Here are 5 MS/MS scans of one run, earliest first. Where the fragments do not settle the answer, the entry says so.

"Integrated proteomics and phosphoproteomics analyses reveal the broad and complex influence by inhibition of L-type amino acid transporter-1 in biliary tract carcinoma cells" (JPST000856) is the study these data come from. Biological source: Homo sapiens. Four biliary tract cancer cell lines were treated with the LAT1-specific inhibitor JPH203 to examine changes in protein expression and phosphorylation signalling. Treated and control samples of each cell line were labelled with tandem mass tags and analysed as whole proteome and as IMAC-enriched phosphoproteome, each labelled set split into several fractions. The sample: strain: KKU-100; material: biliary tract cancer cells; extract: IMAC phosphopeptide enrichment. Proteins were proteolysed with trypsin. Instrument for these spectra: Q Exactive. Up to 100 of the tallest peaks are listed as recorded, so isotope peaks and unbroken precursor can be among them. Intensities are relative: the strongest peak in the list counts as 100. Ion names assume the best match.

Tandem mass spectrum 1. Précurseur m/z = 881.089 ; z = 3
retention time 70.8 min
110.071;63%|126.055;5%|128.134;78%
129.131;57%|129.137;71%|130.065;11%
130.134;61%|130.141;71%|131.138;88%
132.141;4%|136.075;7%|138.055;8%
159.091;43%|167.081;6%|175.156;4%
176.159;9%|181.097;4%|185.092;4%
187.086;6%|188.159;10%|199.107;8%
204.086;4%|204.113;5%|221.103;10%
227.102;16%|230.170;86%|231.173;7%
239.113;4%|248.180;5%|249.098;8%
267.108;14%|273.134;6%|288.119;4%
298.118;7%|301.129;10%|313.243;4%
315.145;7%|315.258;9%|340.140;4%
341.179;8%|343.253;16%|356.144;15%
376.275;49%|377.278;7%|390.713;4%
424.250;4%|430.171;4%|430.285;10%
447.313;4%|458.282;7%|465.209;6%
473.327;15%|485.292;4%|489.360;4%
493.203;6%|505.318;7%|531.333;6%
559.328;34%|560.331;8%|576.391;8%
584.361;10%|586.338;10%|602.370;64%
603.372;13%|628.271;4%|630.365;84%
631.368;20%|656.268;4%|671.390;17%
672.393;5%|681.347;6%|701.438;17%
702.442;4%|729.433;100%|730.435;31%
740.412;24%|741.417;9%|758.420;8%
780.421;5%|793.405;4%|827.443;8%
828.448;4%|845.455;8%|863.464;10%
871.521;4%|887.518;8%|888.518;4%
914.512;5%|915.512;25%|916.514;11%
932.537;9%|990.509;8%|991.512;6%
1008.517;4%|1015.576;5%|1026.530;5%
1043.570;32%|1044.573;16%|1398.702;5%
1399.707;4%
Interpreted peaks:
m/z 376.275: y1 +K[TMT6plex]
m/z 505.318: y2 +E
m/z 602.370: y3 +P
m/z 343.253: b1 +[TMT6plex]-L
m/z 430.285: b2 +S
m/z 559.328: b3 +E
m/z 630.365: b4 +A
m/z 729.433: b5 +V
m/z 915.512: b6 +W
m/z 1043.570: b7 +Q
m/z 1398.702: b10 +PEE
m/z 584.361: y3-H2O
m/z 671.390: y4-H2O
m/z 758.420: y5-H2O
m/z 845.455: y6-H3PO4
m/z 1008.517: y7-H3PO4
m/z 315.258: a1
m/z 531.333: a3
m/z 701.438: a5
m/z 887.518: a6
m/z 1015.576: a7
m/z 167.081: internal SP-H2O
m/z 185.092: internal SP
m/z 199.107: internal PE-CO
m/z 227.102: internal PE
m/z 239.113: internal EH-CO
m/z 249.098: internal EH-H2O
m/z 267.108: internal EH
m/z 273.134: internal HY-CO
m/z 288.119: internal SEA
m/z 301.129: internal HY
m/z 315.145: internal WQ
m/z 356.144: internal PEE
m/z 430.171: internal EHY
m/z 493.203: internal PEEH
m/z 656.268: internal PEEHY
m/z 110.071: imm H
m/z 136.075: imm Y
m/z 159.091: imm W
m/z 230.170: intact tag
m/z 128.134: reporter ion
m/z 129.131: reporter ion
m/z 129.137: reporter ion
m/z 130.134: reporter ion
m/z 130.141: reporter ion
m/z 131.138: reporter ion
m/z 132.141: reporter ion iso1
m/z 231.173: intact tag iso1
m/z 377.278: y1 iso1
m/z 560.331: b3 iso1
m/z 603.372: y3 iso1
m/z 631.368: b4 iso1
m/z 672.393: y4-H2O iso1
m/z 702.442: a5 iso1
m/z 730.435: b5 iso1
m/z 888.518: a6 iso1
m/z 916.514: b6 iso1
m/z 1044.573: b7 iso1
m/z 1399.707: b10 iso1
Potential peptides:
1. [TMT6plex]-LSEAVWQPEEHYS[Phospho]SSPEK[TMT6plex] (0.60)
2. [TMT6plex]-LSEAVWQPEEHYSSS[Phospho]PEK[TMT6plex] (0.15)
3. [TMT6plex]-LSEAVWQPEEHYSS[Phospho]SPEK[TMT6plex] (0.15)
4. [TMT6plex]-LSEAVWQPEEHY[Phospho]SSSPEK[TMT6plex] (0.10)
These differ only in where the modification sits.
Protein's organism: Homo sapiens | Measured neutral mass: 2640.245 Da

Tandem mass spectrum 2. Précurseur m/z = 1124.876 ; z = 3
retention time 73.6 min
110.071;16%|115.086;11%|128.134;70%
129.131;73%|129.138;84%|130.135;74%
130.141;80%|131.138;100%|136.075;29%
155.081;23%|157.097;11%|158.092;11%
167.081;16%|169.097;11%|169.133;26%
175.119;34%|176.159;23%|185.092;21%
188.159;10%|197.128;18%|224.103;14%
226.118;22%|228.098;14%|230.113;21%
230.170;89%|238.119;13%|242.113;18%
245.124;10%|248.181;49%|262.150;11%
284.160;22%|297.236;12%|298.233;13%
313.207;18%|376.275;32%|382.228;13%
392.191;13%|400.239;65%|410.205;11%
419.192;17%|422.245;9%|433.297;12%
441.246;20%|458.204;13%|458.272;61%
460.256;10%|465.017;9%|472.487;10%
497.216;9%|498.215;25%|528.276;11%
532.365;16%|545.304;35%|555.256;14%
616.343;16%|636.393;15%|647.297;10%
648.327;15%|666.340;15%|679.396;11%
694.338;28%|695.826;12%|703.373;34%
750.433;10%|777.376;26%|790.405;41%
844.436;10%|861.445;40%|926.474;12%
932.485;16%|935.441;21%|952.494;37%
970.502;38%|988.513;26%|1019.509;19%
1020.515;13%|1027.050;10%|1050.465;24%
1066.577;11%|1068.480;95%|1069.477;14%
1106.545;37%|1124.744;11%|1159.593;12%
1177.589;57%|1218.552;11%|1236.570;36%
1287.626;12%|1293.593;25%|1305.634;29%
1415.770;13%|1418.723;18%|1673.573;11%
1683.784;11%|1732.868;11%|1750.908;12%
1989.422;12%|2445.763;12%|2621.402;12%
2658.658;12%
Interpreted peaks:
m/z 175.119: y1 +R
m/z 262.150: y2 +S
m/z 458.272: y4 +PV
m/z 545.304: y5 +S
m/z 616.343: y6 +A
m/z 703.373: y7 +S
m/z 790.405: y8 +S
m/z 861.445: y9 +A
m/z 932.485: y10 +A
m/z 1019.509: y11 +S
m/z 1106.545: y12 +S
m/z 1177.589: y13 +A
m/z 1305.634: y14 +Q
m/z 1418.723: y15 +L
m/z 1732.868: y19
m/z 498.215: b2 +[TMT6plex]-TS[Phospho]
m/z 694.338: b4 +PV
m/z 1068.480: b8
m/z 1236.570: b10 +PA
m/z 1293.593: b11 +G
m/z 158.092: y1-NH3
m/z 245.124: y2-NH3
m/z 441.246: y4-NH3
m/z 528.276: y5-NH3
m/z 1287.626: y14-H2O
m/z 400.239: b2-H3PO4
m/z 777.376: b5-H2O
m/z 935.441: b7-H2O
m/z 970.502: b8-H3PO4
m/z 1050.465: b8-H2O
m/z 1218.552: b10-H2O
m/z 666.340: a4
m/z 155.081: internal GP
m/z 157.097: internal PS-CO
m/z 167.081: internal PS-H2O
m/z 169.097: internal PA
m/z 169.133: internal PV-CO
m/z 185.092: internal PS
m/z 197.128: internal PV
m/z 224.103: internal GPS-H2O
m/z 226.118: internal PAG
m/z 230.113: internal SAA
m/z 242.113: internal GPS
m/z 284.160: internal SPV
m/z 410.205: internal PAGPS
m/z 419.192: internal PSYA
m/z 136.075: imm Y
m/z 230.170: intact tag
m/z 128.134: reporter ion
m/z 129.131: reporter ion
m/z 129.138: reporter ion
m/z 130.135: reporter ion
m/z 130.141: reporter ion
m/z 131.138: reporter ion
m/z 1020.515: y11 iso1
m/z 1069.477: b8 iso1
Potential peptides:
1. [TMT6plex]-TS[Phospho]PVTASDPAGPSYAAATLQASSAASSASPVSR (0.55)
2. [TMT6plex]-T[Phospho]SPVTASDPAGPSYAAATLQASSAASSASPVSR (0.40)
These differ only in where the modification sits.
Protein's organism: Homo sapiens | Measured neutral mass: 3371.606 Da

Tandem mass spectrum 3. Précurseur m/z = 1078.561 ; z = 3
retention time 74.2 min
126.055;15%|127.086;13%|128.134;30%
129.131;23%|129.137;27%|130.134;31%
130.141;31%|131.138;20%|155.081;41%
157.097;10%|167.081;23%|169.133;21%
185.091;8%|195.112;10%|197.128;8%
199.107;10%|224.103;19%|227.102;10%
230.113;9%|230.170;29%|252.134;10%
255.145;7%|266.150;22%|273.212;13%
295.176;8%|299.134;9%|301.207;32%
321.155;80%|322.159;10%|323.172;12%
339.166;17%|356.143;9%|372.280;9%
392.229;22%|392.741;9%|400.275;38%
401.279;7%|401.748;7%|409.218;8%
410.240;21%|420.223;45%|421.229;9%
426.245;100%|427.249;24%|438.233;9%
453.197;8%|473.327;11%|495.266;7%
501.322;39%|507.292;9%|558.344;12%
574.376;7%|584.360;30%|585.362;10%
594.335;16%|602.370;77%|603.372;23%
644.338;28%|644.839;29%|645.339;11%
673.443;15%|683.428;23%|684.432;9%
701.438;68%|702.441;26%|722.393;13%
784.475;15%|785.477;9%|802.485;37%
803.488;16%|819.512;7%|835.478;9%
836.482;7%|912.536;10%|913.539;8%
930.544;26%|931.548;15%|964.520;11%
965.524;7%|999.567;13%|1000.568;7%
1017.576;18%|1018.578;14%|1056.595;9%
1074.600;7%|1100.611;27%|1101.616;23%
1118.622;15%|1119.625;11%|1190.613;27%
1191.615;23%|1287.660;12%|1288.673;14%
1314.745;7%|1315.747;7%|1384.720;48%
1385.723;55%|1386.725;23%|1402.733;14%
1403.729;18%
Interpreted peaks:
m/z 426.245: y4
m/z 301.207: b1 +[TMT6plex]-A
m/z 400.275: b2 +V
m/z 501.322: b3 +T
m/z 602.370: b4 +T
m/z 701.438: b5 +V
m/z 802.485: b6 +T
m/z 930.544: b7 +Q
m/z 1017.576: b8 +S
m/z 1118.622: b9 +T
m/z 1314.745: b11 +PV
m/z 255.145: y2-NH3
m/z 409.218: y4-NH3
m/z 495.266: y5-H3PO4
m/z 594.335: y6-H3PO4
m/z 722.393: y7-H3PO4
m/z 835.478: y8-H3PO4
m/z 964.520: y9-H3PO4
m/z 1190.613: y11-H3PO4
m/z 1287.660: y12-H3PO4
m/z 644.338: y12-H3PO4^2
m/z 1384.720: y13-H3PO4
m/z 584.360: b4-H2O
m/z 683.428: b5-H2O
m/z 784.475: b6-H2O
m/z 912.536: b7-H2O
m/z 999.567: b8-H2O
m/z 1100.611: b9-H2O
m/z 273.212: a1
m/z 372.280: a2
m/z 473.327: a3
m/z 574.376: a4
m/z 673.443: a5
m/z 127.086: internal PG-CO
m/z 155.081: internal PG
m/z 157.097: internal PS-CO
m/z 167.081: internal PS-H2O
m/z 169.133: internal PV-CO
m/z 185.091: internal PS
m/z 195.112: internal PP
m/z 197.128: internal PV
m/z 199.107: internal TP
m/z 227.102: internal PE
m/z 230.113: internal TQ
m/z 252.134: internal PGP
m/z 339.166: internal PGPS
m/z 356.143: internal PEE
m/z 438.233: internal PGPSV
m/z 453.197: internal PPEE
m/z 230.170: intact tag
m/z 128.134: reporter ion
m/z 129.131: reporter ion
m/z 129.137: reporter ion
m/z 130.134: reporter ion
m/z 130.141: reporter ion
m/z 131.138: reporter ion
m/z 401.279: b2 iso1
m/z 427.249: y4 iso1
m/z 585.362: b4-H2O iso1
m/z 603.372: b4 iso1
m/z 644.839: y12-H3PO4^2 iso1
m/z 645.339: y12-H3PO4^2 iso2
m/z 684.432: b5-H2O iso1
m/z 702.441: b5 iso1
m/z 785.477: b6-H2O iso1
m/z 803.488: b6 iso1
m/z 836.482: y8-H3PO4 iso1
m/z 913.539: b7-H2O iso1
m/z 931.548: b7 iso1
m/z 965.524: y9-H3PO4 iso1
m/z 1000.568: b8-H2O iso1
m/z 1018.578: b8 iso1
m/z 1101.616: b9-H2O iso1
m/z 1119.625: b9 iso1
m/z 1191.615: y11-H3PO4 iso1
m/z 1288.673: y12-H3PO4 iso1
m/z 1315.747: b11 iso1
m/z 1385.723: y13-H3PO4 iso1
m/z 1386.725: y13-H3PO4 iso2
Potential peptides:
1. [TMT6plex]-AVTTVTQSTPVPGPSVPPPEELQVS[Phospho]PGPR (0.99)
Mods: a TMT 6/10/11-plex tag on the N-terminus and phosphorylation on S25 | Protein's organism: Homo sapiens | Measured neutral mass: 3232.661 Da

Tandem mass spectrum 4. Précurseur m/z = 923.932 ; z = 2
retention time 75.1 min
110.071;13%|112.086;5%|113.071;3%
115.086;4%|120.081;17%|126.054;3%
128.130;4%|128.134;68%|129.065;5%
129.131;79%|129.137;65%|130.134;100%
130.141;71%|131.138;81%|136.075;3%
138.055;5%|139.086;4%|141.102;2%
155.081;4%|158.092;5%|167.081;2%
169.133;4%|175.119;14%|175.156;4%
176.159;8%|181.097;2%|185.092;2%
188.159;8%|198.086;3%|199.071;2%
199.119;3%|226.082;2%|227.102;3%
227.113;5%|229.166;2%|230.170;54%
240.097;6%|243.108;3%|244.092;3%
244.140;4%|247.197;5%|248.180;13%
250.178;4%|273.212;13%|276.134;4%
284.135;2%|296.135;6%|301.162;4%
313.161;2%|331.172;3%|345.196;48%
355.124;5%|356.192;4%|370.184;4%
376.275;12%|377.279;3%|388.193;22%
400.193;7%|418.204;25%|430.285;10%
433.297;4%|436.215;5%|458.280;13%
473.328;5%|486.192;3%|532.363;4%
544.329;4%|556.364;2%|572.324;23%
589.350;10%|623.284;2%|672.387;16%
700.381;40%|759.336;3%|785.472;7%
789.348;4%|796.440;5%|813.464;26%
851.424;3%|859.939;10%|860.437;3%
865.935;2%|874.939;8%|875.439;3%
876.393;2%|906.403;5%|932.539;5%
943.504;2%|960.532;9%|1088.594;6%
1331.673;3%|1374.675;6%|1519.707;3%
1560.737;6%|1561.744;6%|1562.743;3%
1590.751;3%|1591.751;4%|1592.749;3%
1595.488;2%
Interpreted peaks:
m/z 175.119: y1 +R
m/z 345.196: b1 +[TMT6plex]-D
m/z 458.280: b2 +L
m/z 572.324: b3 +N
m/z 700.381: b4 +Q
m/z 813.464: b5 +L
m/z 960.532: b6 +F
m/z 1088.594: b7 +Q
m/z 1331.673: b9 +QD
m/z 158.092: y1-NH3
m/z 244.140: y2-H3PO4
m/z 331.172: y3-H3PO4
m/z 418.204: y4-H3PO4
m/z 789.348: y7-H3PO4
m/z 796.440: b5-NH3
m/z 943.504: b6-NH3
m/z 430.285: a2
m/z 544.329: a3
m/z 672.387: a4
m/z 785.472: a5
m/z 932.539: a6
m/z 874.939: precursor-H3PO4^2
m/z 356.192: internal LNQ
m/z 112.086: imm R-NH3
m/z 120.081: imm F
m/z 230.170: intact tag
m/z 128.130: reporter ion
m/z 128.134: reporter ion
m/z 129.131: reporter ion
m/z 129.137: reporter ion
m/z 130.134: reporter ion
m/z 130.141: reporter ion
m/z 131.138: reporter ion
m/z 875.439: precursor-H3PO4^2 iso1
Potential peptides:
1. [TMT6plex]-DLNQLFQQDSSS[Phospho]R (0.85)
2. [TMT6plex]-DLNQLFQQDSS[Phospho]SR (0.10)
These differ only in where the modification sits.
Mods: a TMT 6/10/11-plex tag on the N-terminus and phosphorylation on S12 | Protein's organism: Homo sapiens | Measured neutral mass: 1845.849 Da

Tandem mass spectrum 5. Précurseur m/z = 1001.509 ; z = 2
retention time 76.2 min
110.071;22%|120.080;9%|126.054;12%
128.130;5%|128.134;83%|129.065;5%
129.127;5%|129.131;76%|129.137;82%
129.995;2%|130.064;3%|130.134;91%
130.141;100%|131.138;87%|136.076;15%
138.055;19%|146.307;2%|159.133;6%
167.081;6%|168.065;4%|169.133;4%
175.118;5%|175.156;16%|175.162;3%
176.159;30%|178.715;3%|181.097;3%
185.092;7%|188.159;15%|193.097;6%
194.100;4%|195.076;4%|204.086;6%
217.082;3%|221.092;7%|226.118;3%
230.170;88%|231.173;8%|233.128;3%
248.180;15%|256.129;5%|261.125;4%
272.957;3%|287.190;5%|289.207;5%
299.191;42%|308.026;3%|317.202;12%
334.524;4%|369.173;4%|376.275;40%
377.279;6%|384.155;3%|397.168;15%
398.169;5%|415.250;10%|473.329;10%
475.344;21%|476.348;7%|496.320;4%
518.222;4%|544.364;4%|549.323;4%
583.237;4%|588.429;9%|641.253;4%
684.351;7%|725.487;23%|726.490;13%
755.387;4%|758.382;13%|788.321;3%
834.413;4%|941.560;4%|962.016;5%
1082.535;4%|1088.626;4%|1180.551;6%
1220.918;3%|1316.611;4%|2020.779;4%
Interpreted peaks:
m/z 376.275: y1 +K[TMT6plex]
m/z 475.344: y2 +V
m/z 588.429: y3 +L
m/z 725.487: y4 +H
m/z 941.560: y6 +TD
m/z 1088.626: y7 +F
m/z 397.168: b1 +[TMT6plex]-S[Phospho]
m/z 1316.611: b9-H3PO4
m/z 369.173: a1
m/z 518.222: internal PYQE
m/z 110.071: imm H
m/z 120.080: imm F
m/z 136.076: imm Y
m/z 230.170: intact tag
m/z 128.130: reporter ion
m/z 128.134: reporter ion
m/z 129.127: reporter ion
m/z 129.131: reporter ion
m/z 129.137: reporter ion
m/z 130.134: reporter ion
m/z 130.141: reporter ion
m/z 131.138: reporter ion
m/z 231.173: intact tag iso1
m/z 377.279: y1 iso1
m/z 398.169: b1 iso1
m/z 476.348: y2 iso1
m/z 726.490: y4 iso1
Potential peptides:
1. [TMT6plex]-S[Phospho]PYQEFTDHLVK[TMT6plex] (0.99)
Mods: a TMT 6/10/11-plex tag on the N-terminus, phosphorylation on S1 and a TMT 6/10/11-plex tag on K12 | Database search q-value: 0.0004 | Protein's organism: Homo sapiens | Measured neutral mass: 2001.003 Da